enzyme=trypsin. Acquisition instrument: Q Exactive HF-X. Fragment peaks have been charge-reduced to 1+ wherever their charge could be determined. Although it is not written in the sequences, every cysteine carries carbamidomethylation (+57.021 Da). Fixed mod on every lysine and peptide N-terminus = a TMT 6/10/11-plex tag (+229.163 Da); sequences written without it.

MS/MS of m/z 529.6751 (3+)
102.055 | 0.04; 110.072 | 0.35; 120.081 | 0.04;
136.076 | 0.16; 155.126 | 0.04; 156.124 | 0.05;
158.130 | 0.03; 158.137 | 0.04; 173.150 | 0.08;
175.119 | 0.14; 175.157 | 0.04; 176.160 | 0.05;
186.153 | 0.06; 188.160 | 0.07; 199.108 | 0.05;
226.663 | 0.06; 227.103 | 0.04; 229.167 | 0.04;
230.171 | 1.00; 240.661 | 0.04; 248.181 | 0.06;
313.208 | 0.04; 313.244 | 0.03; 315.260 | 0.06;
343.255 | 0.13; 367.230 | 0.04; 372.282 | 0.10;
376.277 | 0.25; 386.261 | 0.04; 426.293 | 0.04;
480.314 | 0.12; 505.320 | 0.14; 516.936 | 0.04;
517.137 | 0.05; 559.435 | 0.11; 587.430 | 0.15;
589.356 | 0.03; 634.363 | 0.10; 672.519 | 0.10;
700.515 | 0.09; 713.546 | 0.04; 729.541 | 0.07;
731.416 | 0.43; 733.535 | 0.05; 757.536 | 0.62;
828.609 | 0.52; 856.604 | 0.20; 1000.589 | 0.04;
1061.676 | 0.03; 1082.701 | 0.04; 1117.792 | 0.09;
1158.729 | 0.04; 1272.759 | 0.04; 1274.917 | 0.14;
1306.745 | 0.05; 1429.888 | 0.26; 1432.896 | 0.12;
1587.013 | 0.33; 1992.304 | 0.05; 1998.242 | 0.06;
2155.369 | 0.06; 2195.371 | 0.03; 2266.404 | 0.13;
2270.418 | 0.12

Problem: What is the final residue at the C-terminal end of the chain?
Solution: Lysine, i.e. K.

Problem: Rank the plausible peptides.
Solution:
1) KLGVPEEK | 99%

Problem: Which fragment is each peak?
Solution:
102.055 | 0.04 imm(E); 110.072 | 0.35 n/a; 120.081 | 0.04 n/a;
136.076 | 0.16 n/a; 155.126 | 0.04 n/a; 156.124 | 0.05 n/a;
158.130 | 0.03 n/a; 158.137 | 0.04 n/a; 173.150 | 0.08 n/a;
175.119 | 0.14 n/a; 175.157 | 0.04 n/a; 176.160 | 0.05 n/a;
186.153 | 0.06 n/a; 188.160 | 0.07 n/a; 199.108 | 0.05 n/a;
226.663 | 0.06 n/a; 227.103 | 0.04 n/a; 229.167 | 0.04 n/a;
230.171 | 1.00 cleaved tag; 240.661 | 0.04 n/a; 248.181 | 0.06 n/a;
313.208 | 0.04 n/a; 313.244 | 0.03 n/a; 315.260 | 0.06 n/a;
343.255 | 0.13 n/a; 367.230 | 0.04 n/a; 372.282 | 0.10 n/a;
376.277 | 0.25 y1; 386.261 | 0.04 n/a; 426.293 | 0.04 n/a;
480.314 | 0.12 n/a; 505.320 | 0.14 y2; 516.936 | 0.04 n/a;
517.137 | 0.05 n/a; 559.435 | 0.11 a1; 587.430 | 0.15 b1;
589.356 | 0.03 n/a; 634.363 | 0.10 y3; 672.519 | 0.10 a2;
700.515 | 0.09 b2; 713.546 | 0.04 n/a; 729.541 | 0.07 a3;
731.416 | 0.43 y4; 733.535 | 0.05 n/a; 757.536 | 0.62 b3;
828.609 | 0.52 a4; 856.604 | 0.20 b4; 1000.589 | 0.04 y7;
1061.676 | 0.03 n/a; 1082.701 | 0.04 b6; 1117.792 | 0.09 n/a;
1158.729 | 0.04 n/a; 1272.759 | 0.04 n/a; 1274.917 | 0.14 n/a;
1306.745 | 0.05 n/a; 1429.888 | 0.26 n/a; 1432.896 | 0.12 n/a;
1587.013 | 0.33 precursor; 1992.304 | 0.05 n/a; 1998.242 | 0.06 n/a;
2155.369 | 0.06 n/a; 2195.371 | 0.03 n/a; 2266.404 | 0.13 n/a;
2270.418 | 0.12 n/a